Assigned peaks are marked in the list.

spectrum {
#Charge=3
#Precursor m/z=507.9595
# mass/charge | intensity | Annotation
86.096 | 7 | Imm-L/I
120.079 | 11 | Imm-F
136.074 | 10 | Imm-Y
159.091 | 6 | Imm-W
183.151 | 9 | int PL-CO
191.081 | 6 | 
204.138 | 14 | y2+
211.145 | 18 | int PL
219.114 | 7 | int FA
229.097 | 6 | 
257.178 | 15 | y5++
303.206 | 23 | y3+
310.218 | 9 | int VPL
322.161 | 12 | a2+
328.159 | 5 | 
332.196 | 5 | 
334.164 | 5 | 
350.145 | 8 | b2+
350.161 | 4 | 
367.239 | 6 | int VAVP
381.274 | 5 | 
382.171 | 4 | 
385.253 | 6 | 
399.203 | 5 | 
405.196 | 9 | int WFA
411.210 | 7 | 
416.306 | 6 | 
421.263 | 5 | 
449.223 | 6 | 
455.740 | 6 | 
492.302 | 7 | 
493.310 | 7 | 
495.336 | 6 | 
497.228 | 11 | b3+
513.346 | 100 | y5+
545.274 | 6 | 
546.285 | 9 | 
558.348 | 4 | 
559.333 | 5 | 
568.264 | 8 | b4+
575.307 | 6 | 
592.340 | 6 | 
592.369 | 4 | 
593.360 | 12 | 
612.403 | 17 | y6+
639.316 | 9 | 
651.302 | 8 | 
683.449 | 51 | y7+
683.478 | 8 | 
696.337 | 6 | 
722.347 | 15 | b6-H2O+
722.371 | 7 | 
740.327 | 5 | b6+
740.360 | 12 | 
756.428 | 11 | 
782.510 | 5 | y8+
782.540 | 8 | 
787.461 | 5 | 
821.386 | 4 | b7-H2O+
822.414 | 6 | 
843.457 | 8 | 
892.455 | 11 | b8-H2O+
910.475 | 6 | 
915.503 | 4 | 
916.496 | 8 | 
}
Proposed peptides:
#1 YWFAATVAVPLVGK (prob. 0.99)
Modified residues: none; Chemical formula: C76H112N16O17; Theoretical neutral mass: 1520.8391 Da; Explained intensity: 60%; Backbone bonds with an ion: 9 of 13; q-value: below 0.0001; From protein: Derlin-1 (DERL1, Q9BUN8); Organism: Homo sapiens; Measured neutral mass: 1520.857 Da; Order taken from the database: Y1-W2, A5-T6, P10-L11, G13-K14

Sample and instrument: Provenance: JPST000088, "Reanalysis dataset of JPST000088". The material is from Homo sapiens. The peptides result from digestion with trypsin. For these measurements the instrument was TripleTOF 5600.